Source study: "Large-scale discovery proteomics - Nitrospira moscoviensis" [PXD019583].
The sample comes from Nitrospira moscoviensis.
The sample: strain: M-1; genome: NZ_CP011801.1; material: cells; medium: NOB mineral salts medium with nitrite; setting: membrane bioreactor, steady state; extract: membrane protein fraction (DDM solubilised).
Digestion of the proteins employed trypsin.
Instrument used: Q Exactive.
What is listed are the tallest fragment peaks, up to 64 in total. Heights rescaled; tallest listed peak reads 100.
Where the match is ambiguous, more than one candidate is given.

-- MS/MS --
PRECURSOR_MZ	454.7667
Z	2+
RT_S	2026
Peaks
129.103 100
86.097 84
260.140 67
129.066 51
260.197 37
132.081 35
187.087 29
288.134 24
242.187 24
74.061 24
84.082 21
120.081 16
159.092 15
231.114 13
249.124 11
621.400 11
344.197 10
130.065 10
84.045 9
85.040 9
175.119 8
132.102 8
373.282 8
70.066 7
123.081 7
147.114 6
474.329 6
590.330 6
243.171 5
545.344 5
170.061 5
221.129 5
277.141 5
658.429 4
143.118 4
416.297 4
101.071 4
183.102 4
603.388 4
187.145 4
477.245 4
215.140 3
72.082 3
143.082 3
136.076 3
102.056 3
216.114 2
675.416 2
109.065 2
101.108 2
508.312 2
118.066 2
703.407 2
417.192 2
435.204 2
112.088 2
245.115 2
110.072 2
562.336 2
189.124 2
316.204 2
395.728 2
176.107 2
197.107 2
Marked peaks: 74.061 -> a1 | 84.082 -> Imm-K-NH3 | 86.097 -> Imm-L/I | 101.108 -> Imm-K | 120.081 -> Imm-F | 132.102 -> y1 | 159.092 -> Imm-W | 187.145 -> TL-CO internal | 215.140 -> TL internal | 221.129 -> FT-CO internal | 231.114 -> FT-H2O internal | 242.187 -> y2-H2O | 243.171 -> y2-NH3 | 249.124 -> FT internal | 260.140 -> a2 | 260.197 -> y2 | 288.134 -> b2 | 373.282 -> y3 | 395.728 -> y6-NH3 2+ | 417.192 -> b3-H2O | 435.204 -> b3 | 474.329 -> y4 | 603.388 -> y5-H2O | 621.400 -> y5
Best match: TWFTLKL
Posterior probability: 0.98
Other candidates: none
Modifications: none | Formula: C46H69N9O10 | Precursor error: +2.3 ppm | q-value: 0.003 | Residues whose order the peaks leave open: T1-W2